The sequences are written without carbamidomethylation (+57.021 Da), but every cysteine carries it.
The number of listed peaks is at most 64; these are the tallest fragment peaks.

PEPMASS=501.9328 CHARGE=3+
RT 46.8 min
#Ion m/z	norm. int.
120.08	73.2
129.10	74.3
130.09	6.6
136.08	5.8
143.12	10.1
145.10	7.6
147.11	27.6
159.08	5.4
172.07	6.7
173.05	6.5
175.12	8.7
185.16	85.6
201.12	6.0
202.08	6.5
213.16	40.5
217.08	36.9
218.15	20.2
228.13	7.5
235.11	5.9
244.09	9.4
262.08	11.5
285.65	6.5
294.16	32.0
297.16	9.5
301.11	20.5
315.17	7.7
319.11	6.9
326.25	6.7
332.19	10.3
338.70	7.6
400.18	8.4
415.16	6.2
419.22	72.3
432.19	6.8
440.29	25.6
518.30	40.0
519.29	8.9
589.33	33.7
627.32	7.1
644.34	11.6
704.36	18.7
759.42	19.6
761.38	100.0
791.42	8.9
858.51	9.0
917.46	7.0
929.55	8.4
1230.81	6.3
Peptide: IVLNM[Oxidation]GVGDAVSNAK, 99%
Theoretical neutral mass: 1502.7763 Da
Precursor mass error: +0.2 ppm
Bonds covered: 13 of 14
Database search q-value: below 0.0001
Source protein: Large ribosomal subunit protein uL5 (rplE, Q8DS25)
Neutral mass: 1502.777 Da
Order taken from the database: I1-V2
Ion assignments: 147.11 y1, 218.15 y2, 332.19 y3, 419.22 y4, 518.30 y5, 589.33 y6, 704.36 y7, 761.38 y8, 917.46 y10, 213.16 b2, 326.25 b3, 440.29 b4, 644.34 b6, 129.10 y1-H2O, 130.09 y1-NH3, 201.12 y2-NH3, 315.17 y3-NH3, 627.32 b6-NH3, 185.16 a2, 173.05 internal-GD, 202.08 internal-SN, 228.13 internal-LN, 244.09 internal-GDA, 262.08 internal-NM[Oxidation], 319.11 internal-NM[Oxidation]G, 432.19 internal-LNM[Oxidation]G

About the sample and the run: Sample origin: Streptococcus mutans serotype C. Sample details: material: cytoplasmic membrane; medium: Terleckyj defined medium; genotype: sfp deletion. Digestion was done with trypsin. Instrument of acquisition: Q Exactive HF.